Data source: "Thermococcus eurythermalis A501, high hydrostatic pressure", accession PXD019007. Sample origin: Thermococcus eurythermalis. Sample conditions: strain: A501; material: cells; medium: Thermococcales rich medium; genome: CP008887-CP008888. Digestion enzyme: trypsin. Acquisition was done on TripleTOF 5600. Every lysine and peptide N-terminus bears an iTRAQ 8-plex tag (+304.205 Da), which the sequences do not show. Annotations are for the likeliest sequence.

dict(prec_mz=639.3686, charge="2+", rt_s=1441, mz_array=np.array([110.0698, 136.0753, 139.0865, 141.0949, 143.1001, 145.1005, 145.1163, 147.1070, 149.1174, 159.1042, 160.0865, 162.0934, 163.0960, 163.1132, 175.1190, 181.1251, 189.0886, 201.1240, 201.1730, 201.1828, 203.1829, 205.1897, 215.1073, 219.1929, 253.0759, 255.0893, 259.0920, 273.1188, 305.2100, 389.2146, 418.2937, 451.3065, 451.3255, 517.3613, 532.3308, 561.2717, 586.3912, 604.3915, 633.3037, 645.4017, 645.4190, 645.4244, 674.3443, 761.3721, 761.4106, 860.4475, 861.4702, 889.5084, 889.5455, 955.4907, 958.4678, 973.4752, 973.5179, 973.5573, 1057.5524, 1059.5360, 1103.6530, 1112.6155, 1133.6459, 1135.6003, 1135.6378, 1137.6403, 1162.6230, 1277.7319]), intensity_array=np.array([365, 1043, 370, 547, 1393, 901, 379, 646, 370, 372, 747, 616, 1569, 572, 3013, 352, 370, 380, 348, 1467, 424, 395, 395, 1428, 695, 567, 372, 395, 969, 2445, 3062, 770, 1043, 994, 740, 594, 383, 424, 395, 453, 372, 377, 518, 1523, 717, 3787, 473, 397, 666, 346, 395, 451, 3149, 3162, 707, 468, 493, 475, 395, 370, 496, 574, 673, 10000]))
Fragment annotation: 175.12 = y1 +R | 389.21 = y3 +VD | 561.27 = y5 +GD | 674.34 = y6 +I | 761.37 = y7 +S | 860.45 = y8 +V | 418.29 = b1 +I | 517.36 = b2 +V | 604.39 = b3 +S | 889.55 = b6 +IGD | 273.12 = y2-NH3 | 586.39 = b3-H2O | 1277.73 = prec | 305.21 = cleaved tag
Assignment: IVSIGDVDR
Estimated probability: 0.99
Next best: none
Elemental formula: C48[13C]7H96N15[15N]O18; Precursor mass error: -5.3 ppm; Bond coverage: 6 of 8; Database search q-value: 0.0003; Protein match: Alanyl-tRNA editing protein AlaX (TEU_03155, A0A097QSG4); Observed mass: 1276.723 Da; Stretches of unproven order: G5-D6, V7-D8